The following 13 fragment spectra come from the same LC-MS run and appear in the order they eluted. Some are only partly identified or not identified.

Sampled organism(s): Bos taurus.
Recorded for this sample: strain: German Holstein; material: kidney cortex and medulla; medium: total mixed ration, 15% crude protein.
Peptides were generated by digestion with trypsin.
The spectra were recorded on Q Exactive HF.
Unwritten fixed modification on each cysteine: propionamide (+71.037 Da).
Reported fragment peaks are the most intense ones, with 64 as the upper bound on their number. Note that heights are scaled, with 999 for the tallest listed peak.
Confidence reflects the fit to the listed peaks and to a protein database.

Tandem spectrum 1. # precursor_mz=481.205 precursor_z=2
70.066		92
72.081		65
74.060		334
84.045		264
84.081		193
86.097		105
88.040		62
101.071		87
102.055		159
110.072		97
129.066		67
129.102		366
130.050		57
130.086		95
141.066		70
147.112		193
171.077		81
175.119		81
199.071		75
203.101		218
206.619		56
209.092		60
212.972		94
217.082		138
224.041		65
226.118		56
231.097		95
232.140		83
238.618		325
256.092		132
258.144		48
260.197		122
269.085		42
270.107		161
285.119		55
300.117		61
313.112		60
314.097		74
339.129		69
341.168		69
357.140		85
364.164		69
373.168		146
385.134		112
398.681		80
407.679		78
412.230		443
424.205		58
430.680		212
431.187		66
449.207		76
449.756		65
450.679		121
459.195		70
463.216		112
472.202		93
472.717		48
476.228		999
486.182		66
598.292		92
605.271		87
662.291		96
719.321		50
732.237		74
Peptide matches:
1) TDT[Dehydrated]GEPM[Oxidation]GR: 85%
2) none of these: 15%
Assigned peaks: 70.066 [immonium P], 74.060 [a(1)], 84.045 [immonium E-H2O], 88.040 [immonium D], 102.055 [immonium E], 175.119 [y(1)], 199.071 [b(2)-H2O], 206.619 [y(4)-CH4SO 2+], 217.082 [b(2)], 232.140 [y(2)], 238.618 [y(4) 2+], 256.092 [DT[Dehydrated]G internal], 270.107 [T[Dehydrated]GE internal], 300.117 [b(3)], 339.129 [b(4)-H2O], 341.168 [y(7)-CH4SO 2+], 357.140 [b(4)], 364.164 [y(7)-H2O 2+], 373.168 [y(7) 2+], 385.134 [DT[Dehydrated]GE internal], 398.681 [y(8)-CH4SO 2+], 412.230 [y(4)-CH4SO], 430.680 [y(8) 2+], 449.207 [precursor-CH4SO 2+], 472.202 [precursor-H2O 2+], 476.228 [y(4)], 486.182 [b(5)], 598.292 [y(6)-CH4SO], 605.271 [y(5)], 662.291 [y(6)]

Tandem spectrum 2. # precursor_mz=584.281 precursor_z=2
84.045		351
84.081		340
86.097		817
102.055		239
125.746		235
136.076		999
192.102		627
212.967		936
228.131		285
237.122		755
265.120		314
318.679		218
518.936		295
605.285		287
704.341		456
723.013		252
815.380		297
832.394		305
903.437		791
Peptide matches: none found

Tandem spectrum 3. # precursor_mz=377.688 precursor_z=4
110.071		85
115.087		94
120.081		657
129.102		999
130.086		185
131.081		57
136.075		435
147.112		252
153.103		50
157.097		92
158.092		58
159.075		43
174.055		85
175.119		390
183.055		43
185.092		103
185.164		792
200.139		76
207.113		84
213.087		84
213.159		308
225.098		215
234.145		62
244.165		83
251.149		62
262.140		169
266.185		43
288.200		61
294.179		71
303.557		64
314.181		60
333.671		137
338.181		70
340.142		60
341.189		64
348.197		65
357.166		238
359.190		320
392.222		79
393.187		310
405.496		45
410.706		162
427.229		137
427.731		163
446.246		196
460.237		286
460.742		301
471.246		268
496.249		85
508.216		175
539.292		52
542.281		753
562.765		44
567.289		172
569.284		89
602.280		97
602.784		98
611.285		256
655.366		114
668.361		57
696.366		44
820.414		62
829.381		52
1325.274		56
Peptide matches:
1) SAKPSRPEFDW[Dioxidation]R: 90%
Assigned peaks: 120.081 [immonium F], 131.081 [a(2)], 158.092 [y(1)-NH3], 159.075 [b(2)], 175.119 [y(1)], 314.181 [b(6) 2+], 393.187 [y(2)], 427.229 [b(8) 2+], 508.216 [y(3)], 562.765 [y(8) 2+], 567.289 [PSRPE internal], 602.280 [y(9)-H2O 2+], 602.784 [y(9)-H2O 2+ isotope], 611.285 [y(9) 2+]

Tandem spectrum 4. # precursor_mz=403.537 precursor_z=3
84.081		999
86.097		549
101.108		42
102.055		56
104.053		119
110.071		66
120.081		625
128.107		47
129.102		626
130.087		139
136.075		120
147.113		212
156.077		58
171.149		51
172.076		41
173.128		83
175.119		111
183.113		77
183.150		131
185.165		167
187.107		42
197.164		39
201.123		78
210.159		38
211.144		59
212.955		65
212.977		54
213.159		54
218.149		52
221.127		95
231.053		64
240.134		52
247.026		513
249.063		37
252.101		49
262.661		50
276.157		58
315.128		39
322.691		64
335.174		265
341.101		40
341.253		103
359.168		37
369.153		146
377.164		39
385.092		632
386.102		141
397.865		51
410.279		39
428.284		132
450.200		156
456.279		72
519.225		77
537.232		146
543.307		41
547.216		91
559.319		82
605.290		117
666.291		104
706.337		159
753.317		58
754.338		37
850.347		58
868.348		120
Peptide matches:
1) KVLDSFSN[Ammonia-loss]GMK: 70%
2) none of these: 30%
Assigned peaks: 84.081 [immonium K-NH3], 86.097 [immonium L/I], 101.108 [a(1)], 104.053 [immonium M], 120.081 [immonium F], 129.102 [y(1)-H2O], 130.087 [y(1)-NH3], 147.113 [y(1)], 210.159 [b(2)-H2O], 211.144 [b(2)-NH3], 335.174 [y(3)], 341.253 [b(3)], 377.164 [y(7) 2+], 397.865 [precursor-NH3 3+], 428.284 [a(4)], 456.279 [b(4)], 519.225 [y(5)], 543.307 [b(5)], 666.291 [y(6)], 753.317 [y(7)], 850.347 [y(8)-H2O], 868.348 [y(8)]

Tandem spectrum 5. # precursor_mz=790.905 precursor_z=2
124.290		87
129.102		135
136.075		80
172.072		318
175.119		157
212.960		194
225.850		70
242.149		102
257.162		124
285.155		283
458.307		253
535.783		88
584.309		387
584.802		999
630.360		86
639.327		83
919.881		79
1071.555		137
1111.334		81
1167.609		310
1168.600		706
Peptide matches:
1) GNIQPPNTEGN[Deamidated]IGIR: 95%
Assigned peaks: 172.072 [b(2)], 175.119 [y(1)], 242.149 [IQ internal], 257.162 [a(3)], 285.155 [b(3)], 458.307 [y(4)], 584.802 [y(11) 2+], 630.360 [y(6)], 1071.555 [y(10)], 1168.600 [y(11)]

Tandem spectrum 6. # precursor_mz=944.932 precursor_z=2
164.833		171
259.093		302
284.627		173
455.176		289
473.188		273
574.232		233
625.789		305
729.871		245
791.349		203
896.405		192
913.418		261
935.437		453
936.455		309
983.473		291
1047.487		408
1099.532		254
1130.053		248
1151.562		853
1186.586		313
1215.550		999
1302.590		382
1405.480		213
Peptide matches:
1) EEVDLSPAPEAEVEAM[Oxidation]R at M+1: 85%
2) none of these: 15%
Assigned peaks: 259.093 [b(2)], 455.176 [b(4)-H2O], 473.188 [b(4)], 935.437 [precursor-H2O 2+], 983.473 [y(9)-CH4SO], 1047.487 [y(9)], 1215.550 [y(11)], 1302.590 [y(12)]

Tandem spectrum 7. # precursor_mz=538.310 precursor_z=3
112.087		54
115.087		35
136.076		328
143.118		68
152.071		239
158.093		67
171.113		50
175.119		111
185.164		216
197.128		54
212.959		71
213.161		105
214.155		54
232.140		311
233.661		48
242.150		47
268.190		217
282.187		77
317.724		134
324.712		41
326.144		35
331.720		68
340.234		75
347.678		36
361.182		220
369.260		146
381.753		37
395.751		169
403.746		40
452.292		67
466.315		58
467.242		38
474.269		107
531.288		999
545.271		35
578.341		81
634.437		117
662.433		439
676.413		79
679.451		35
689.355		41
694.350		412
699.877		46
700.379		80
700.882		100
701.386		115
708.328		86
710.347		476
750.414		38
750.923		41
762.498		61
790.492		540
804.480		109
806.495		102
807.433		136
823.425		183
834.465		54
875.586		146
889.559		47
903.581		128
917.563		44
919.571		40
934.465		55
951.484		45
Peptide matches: unknown

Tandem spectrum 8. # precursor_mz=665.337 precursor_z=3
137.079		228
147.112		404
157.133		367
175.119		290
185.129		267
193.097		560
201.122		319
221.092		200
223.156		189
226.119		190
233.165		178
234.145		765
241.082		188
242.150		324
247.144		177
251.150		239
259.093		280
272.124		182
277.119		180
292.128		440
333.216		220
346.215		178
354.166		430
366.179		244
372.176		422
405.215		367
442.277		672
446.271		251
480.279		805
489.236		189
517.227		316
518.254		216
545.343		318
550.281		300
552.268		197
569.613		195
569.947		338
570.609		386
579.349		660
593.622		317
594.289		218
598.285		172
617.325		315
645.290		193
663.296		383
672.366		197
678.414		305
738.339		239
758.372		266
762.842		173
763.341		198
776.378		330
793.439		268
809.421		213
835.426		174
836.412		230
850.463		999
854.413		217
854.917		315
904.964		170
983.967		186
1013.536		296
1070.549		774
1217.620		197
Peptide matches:
1) EELYQLFGYGDVVFVSK at M+1: 99%
Assigned peaks: 147.112 [y(1)], 193.097 [GY-CO internal], 221.092 [GY internal], 234.145 [y(2)], 241.082 [b(2)-H2O], 242.150 [QL internal], 247.144 [VF internal], 259.093 [b(2)], 272.124 [GDV internal], 292.128 [YQ internal], 333.216 [y(3)], 346.215 [VVF internal], 354.166 [b(3)-H2O], 372.176 [b(3)], 405.215 [LYQ internal], 480.279 [y(4)], 517.227 [b(4)-H2O], 579.349 [y(5)], 645.290 [b(5)-H2O], 663.296 [b(5)], 678.414 [y(6)], 758.372 [b(6)-H2O], 776.378 [b(6)], 793.439 [y(7)], 850.463 [y(8)], 1013.536 [y(9)], 1070.549 [y(10)], 1217.620 [y(11)]

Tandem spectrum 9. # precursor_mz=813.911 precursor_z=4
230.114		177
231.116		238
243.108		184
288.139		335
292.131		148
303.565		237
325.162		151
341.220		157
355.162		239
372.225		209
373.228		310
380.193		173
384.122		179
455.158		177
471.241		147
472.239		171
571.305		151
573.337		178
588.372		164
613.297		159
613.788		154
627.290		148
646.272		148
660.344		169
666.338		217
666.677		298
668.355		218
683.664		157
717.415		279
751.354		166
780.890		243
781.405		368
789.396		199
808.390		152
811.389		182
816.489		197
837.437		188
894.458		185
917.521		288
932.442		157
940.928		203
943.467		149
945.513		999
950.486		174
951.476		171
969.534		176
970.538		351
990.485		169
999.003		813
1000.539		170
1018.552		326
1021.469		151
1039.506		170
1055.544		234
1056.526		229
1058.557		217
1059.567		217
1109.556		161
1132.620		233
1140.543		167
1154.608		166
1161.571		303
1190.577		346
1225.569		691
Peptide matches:
1) EIHLQIGQVHEEFINNM[Oxidation]ANTTVESLIQK at M+1: 65%
2) EIHLQIGQVHEEFINN[Deamidated]M[Oxidation]ANTTVESLIQK: 15%
3) EIHLQIGQVHEEFINNM[Oxidation]AN[Deamidated]TTVESLIQK: 5%
4) none of these: 15%
A deamidated peptide is hard to tell from a heavier isotope of the unmodified one.
Assigned peaks for the first candidate: 380.193 [b(3)], 588.372 [y(5)], 683.664 [b(17) 3+], 717.415 [y(6)], 780.890 [b(13) 2+], 781.405 [y(27) 4+], 816.489 [y(7)], 837.437 [b(14) 2+], 894.458 [b(15) 2+], 917.521 [y(8)], 951.476 [b(16) 2+], 1132.620 [y(10)]

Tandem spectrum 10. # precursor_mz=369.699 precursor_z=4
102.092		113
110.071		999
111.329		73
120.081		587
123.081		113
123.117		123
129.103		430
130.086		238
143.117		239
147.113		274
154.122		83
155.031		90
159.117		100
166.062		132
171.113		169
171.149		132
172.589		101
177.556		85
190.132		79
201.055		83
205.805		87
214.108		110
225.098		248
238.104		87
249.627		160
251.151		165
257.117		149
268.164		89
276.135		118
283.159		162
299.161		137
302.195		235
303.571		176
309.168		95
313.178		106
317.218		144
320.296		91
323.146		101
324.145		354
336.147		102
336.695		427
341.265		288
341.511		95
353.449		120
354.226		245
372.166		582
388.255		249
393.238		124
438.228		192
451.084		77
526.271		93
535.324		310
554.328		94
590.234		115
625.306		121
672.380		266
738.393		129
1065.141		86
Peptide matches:
1) HSFM[Oxidation]AVIHFAGLK at M+2: 99%
Assigned peaks: 110.071 [immonium H], 120.081 [immonium F], 129.103 [y(1)-H2O], 130.086 [y(1)-NH3], 143.117 [AV-CO internal], 147.113 [y(1)], 171.113 [AV internal], 225.098 [b(2)], 251.151 [IH internal], 268.164 [y(5) 2+], 276.135 [FAG internal], 317.218 [y(3)], 336.695 [y(6) 2+], 372.166 [b(3)], 388.255 [y(4)], 393.238 [y(7) 2+], 535.324 [y(5)], 590.234 [b(5)], 625.306 [b(6)-CH4SO], 672.380 [y(6)], 738.393 [b(7)-CH4SO]

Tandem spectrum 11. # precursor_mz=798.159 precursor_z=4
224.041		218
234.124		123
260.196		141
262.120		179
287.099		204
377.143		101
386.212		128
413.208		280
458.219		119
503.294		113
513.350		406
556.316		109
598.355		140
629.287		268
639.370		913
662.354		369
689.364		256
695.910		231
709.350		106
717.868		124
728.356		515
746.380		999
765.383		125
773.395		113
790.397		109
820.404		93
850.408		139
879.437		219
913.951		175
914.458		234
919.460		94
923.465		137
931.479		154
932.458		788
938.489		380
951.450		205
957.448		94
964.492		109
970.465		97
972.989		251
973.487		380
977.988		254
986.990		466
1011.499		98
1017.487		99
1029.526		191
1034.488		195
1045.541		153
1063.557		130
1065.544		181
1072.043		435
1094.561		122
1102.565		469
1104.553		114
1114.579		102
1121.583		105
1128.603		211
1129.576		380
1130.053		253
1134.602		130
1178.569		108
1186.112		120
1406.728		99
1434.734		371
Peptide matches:
1) ERVEDVPIPVHYPPESQLGLWGGEGWLK at M+2: 99%
Assigned peaks: 260.196 [y(2)], 413.208 [b(7) 2+], 458.219 [y(8)-NH3 2+], 503.294 [y(4)], 629.287 [b(5)], 689.364 [y(6)], 709.350 [b(12)-NH3 2+], 717.868 [b(12) 2+], 728.356 [b(6)], 746.380 [y(7)], 820.404 [y(15)-NH3 2+], 879.437 [b(15) 2+], 913.951 [b(16)-H2O 2+], 914.458 [y(8)-H2O], 932.458 [y(8)], 938.489 [b(8)], 977.988 [b(17)-H2O 2+], 986.990 [b(17) 2+], 1045.541 [y(9)], 1072.043 [b(19) 2+], 1102.565 [y(10)], 1134.602 [b(10)], 1434.734 [b(12)]

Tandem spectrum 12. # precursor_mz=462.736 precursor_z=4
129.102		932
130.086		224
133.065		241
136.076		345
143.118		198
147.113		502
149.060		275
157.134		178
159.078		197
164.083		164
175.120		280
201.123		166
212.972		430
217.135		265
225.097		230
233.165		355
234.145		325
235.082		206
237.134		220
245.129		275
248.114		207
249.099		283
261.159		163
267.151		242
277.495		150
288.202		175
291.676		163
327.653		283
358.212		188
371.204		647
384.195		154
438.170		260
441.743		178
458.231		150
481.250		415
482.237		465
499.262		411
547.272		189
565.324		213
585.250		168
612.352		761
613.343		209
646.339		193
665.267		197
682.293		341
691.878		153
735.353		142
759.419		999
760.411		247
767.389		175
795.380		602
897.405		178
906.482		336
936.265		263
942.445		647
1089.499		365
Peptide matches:
1) FN[Deamidated]ANHPFLFFIQHSK: 80%
2) FNAN[Deamidated]HPFLFFIQHSK: 20%
The fragments leave the site open.
Assigned peaks for the first candidate: 129.102 [y(1)-H2O], 130.086 [y(1)-NH3], 147.113 [y(1)], 217.135 [PF-CO internal], 225.097 [HS internal], 233.165 [FL-CO internal], 234.145 [y(2)], 245.129 [PF internal], 261.159 [FL internal], 358.212 [PFL internal], 371.204 [y(3)], 438.170 [N[Deamidated]ANH internal], 458.231 [precursor-H2O 4+], 481.250 [y(4)-H2O], 482.237 [y(4)-NH3], 499.262 [y(4)], 585.250 [b(5)], 612.352 [y(5)], 665.267 [b(6)-NH3], 682.293 [b(6)], 691.878 [y(11)-H2O 2+], 759.419 [y(6)], 906.482 [y(7)], 942.445 [b(8)]

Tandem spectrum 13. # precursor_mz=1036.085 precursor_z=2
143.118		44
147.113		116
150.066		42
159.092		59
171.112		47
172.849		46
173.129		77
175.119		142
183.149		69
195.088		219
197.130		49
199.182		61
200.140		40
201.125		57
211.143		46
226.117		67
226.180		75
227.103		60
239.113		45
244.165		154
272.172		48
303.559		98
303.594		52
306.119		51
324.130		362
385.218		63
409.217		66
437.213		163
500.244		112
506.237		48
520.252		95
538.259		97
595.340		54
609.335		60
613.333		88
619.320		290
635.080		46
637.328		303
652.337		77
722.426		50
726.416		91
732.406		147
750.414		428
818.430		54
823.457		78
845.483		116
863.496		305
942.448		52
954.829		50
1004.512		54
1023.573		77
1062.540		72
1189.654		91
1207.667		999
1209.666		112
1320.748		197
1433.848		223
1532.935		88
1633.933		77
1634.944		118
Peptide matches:
1) GHEITVLIPSPSLLIDHTK at M+1: 99%
Assigned peaks: 147.113 [y(1)], 173.129 [TV-CO internal], 183.149 [IP-CO internal], 195.088 [b(2)], 201.125 [TV internal], 211.143 [IP internal], 239.113 [HT internal], 306.119 [b(3)-H2O], 324.130 [b(3)], 385.218 [y(3)], 409.217 [a(4)], 437.213 [b(4)], 500.244 [y(4)], 520.252 [b(5)-H2O], 538.259 [b(5)], 595.340 [y(11)-H2O 2+], 609.335 [a(6)], 613.333 [y(5)], 619.320 [b(6)-H2O], 637.328 [b(6)], 726.416 [y(6)], 732.406 [b(7)-H2O], 750.414 [b(7)], 845.483 [b(8)-H2O], 863.496 [b(8)], 1023.573 [y(9)], 1189.654 [y(11)-H2O], 1207.667 [y(11)], 1320.748 [y(12)], 1433.848 [y(13)], 1633.933 [y(15)], 1634.944 [y(15) isotope]